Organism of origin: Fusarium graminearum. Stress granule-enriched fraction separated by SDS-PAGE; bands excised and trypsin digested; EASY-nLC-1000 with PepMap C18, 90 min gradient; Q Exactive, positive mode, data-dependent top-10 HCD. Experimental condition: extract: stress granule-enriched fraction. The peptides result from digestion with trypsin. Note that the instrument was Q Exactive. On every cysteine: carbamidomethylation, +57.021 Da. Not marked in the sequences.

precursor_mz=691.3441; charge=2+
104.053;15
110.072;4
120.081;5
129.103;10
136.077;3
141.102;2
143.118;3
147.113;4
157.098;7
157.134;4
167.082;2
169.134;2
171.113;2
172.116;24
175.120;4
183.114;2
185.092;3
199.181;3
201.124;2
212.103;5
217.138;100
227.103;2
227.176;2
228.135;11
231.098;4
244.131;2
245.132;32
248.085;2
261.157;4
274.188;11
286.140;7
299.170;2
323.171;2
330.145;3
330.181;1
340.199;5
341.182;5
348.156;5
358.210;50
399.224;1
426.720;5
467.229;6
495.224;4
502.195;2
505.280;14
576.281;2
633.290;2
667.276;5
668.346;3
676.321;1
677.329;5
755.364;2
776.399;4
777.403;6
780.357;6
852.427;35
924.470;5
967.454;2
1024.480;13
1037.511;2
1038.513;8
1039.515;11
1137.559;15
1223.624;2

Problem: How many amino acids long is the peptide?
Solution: Number of residues: 12.

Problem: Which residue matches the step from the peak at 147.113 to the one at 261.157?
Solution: The gap comes to 114.044. The residue that fits is asparagine (N), residue mass 114.043.

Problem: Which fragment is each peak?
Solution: 147.113 y1 | 261.157 y2 | 505.280 y4 | 668.346 y5 | 755.364 y6 | 852.427 y7 | 426.720 y7^2+ | 967.454 y8 | 1137.559 y10 | 245.132 b2 | 1024.480 b9 | 129.103 y1-H2O | 244.131 y2-NH3 | 340.199 y3-H2O | 341.182 y3-NH3 | 217.138 a2 | 143.118 internal-LG-CO | 157.098 internal-PS-CO | 167.082 internal-PS-H2O | 171.113 internal-LG | 185.092 internal-PS | 199.181 internal-IL-CO | 212.103 internal-PN | 227.176 internal-IL | 286.140 internal-LGD | 330.145 internal-PSY-H2O | 348.156 internal-PSY | 399.224 internal-ILGD | 495.224 internal-PSYF | 104.053 M immonium | 120.081 F immonium | 136.077 Y immonium

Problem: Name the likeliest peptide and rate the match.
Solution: MILGDPSYFPNK, firm, 99%